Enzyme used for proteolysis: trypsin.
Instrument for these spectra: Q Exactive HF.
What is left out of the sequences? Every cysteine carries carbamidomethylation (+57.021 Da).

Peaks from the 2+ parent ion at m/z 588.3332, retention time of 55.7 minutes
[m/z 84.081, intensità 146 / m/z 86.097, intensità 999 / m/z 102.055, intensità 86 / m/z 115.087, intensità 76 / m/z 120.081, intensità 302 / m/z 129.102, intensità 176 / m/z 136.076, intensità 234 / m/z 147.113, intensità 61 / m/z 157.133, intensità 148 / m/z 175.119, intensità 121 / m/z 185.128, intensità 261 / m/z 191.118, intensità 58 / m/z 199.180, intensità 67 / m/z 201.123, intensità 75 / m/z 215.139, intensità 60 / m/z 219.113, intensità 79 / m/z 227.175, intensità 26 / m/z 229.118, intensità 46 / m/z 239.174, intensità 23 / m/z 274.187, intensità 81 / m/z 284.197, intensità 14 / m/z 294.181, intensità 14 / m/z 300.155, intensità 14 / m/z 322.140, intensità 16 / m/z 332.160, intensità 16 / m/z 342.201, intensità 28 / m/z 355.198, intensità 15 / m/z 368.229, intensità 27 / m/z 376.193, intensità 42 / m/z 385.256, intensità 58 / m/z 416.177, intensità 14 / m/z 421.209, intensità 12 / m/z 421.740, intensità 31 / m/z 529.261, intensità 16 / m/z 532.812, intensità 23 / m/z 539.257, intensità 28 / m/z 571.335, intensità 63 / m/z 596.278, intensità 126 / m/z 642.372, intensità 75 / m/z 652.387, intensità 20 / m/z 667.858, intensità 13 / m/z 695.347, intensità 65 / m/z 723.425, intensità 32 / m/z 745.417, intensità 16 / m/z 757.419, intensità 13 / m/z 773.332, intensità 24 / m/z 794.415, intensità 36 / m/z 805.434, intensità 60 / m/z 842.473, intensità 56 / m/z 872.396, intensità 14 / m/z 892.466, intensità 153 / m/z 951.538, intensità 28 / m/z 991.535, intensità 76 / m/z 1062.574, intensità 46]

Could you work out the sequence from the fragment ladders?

The precursor sits at m/z 588.3332 with charge 2+, so the neutral mass is 1174.652 Da.

y series | from C-terminus | start H2O + H+ (19.018):
y1 175.119: +156.101 = R
y3 385.256: +210.137 = maybe L/I + P; order not shown
y4 571.335: +186.079 = W
y5 642.372: +71.037 = A
y6 805.434: +163.062 = Y
y7 892.466: +87.032 = S
y8 991.535: +99.069 = V
y9 1062.574: +71.039 = A
Step from the final y ion to the whole peptide (MH+): 113.09 = L/I

The b ladder begins at 1.007 (a proton) and is read from the N-terminus:
b2 185.128: +184.121 = maybe A + L/I; order not shown
b3 284.197: +99.069 = V

These steps get as far as LAVSYAW[gap 210.137]R, leaving the gaps open. Mass does not tell L from I, so L stands for either.

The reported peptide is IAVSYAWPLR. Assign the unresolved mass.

PL weighs 210.137, for the gap of 210.137.
Whole peptide: calculated 1174.650 Da, measured 1174.652.

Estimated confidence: near certain, 99%
Matched peaks: 175.119: y1; 385.256: y3; 571.335: y4; 642.372: y5; 805.434: y6; 892.466: y7; 991.535: y8; 1062.574: y9; 185.128: b2; 284.197: b3; 368.229: y3-NH3; 157.133: a2; 322.140: internal SYA; 421.209: internal AVSY; 86.097: L/I immonium; 136.076: Y immonium